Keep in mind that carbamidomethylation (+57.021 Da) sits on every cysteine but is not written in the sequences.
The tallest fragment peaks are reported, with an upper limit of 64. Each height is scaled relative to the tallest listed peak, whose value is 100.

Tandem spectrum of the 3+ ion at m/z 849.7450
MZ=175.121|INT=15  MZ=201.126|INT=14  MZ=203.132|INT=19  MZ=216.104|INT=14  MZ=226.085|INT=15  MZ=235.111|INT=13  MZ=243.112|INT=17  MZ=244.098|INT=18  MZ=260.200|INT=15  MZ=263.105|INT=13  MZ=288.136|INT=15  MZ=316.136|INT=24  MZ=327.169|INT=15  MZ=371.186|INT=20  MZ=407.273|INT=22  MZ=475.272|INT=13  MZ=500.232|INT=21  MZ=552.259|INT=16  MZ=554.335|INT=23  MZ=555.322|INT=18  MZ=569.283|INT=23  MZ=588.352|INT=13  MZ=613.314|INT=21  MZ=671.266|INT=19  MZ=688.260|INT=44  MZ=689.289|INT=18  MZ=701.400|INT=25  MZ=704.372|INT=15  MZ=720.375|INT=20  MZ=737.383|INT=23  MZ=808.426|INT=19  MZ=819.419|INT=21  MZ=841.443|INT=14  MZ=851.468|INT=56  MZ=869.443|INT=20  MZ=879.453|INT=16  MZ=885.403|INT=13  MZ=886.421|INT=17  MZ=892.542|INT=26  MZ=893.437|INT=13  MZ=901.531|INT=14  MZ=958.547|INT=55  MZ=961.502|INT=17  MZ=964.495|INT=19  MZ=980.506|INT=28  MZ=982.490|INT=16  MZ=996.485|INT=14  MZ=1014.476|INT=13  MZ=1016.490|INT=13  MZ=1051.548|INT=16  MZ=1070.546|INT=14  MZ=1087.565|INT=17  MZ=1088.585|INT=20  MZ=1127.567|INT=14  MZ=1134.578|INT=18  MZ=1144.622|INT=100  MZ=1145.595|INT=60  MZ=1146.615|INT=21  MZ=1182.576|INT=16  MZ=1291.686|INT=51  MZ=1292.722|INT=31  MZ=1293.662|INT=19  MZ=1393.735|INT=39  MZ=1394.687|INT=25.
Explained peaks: 260.200 y(2) | 407.273 y(3) | 554.335 y(4) | 701.400 y(5) | 901.531 y(7) | 958.547 y(8) | 1087.565 y(9) | 1144.622 y(10) | 1291.686 y(11) | 316.136 b(2) | 688.260 b(5) | 1070.546 y(9)-NH3 | 1127.567 y(10)-NH3 | 288.136 a(2) | 327.169 PTQ internal
Proposed peptide: WEENEPTQNQFGEGSLFFFLK, near certain
Modified residues: none
Calculated mass: 2546.1754 Da
Bond coverage: 11 of 20
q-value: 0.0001
Source protein: Armadillo repeat-containing X-linked protein 3 (ARMCX3, Q9UH62)
Location: 318-338

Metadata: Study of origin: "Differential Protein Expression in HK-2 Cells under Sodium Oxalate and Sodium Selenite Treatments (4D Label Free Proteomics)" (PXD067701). Material from Homo sapiens was analysed. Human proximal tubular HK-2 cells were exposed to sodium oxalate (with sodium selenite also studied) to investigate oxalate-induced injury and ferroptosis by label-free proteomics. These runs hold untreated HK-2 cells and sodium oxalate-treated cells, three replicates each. Recorded for this sample: strain: HK-2; material: cells; treatment: sodium oxalate. Digestion of the proteins employed trypsin. Acquired on Q Exactive with HCD.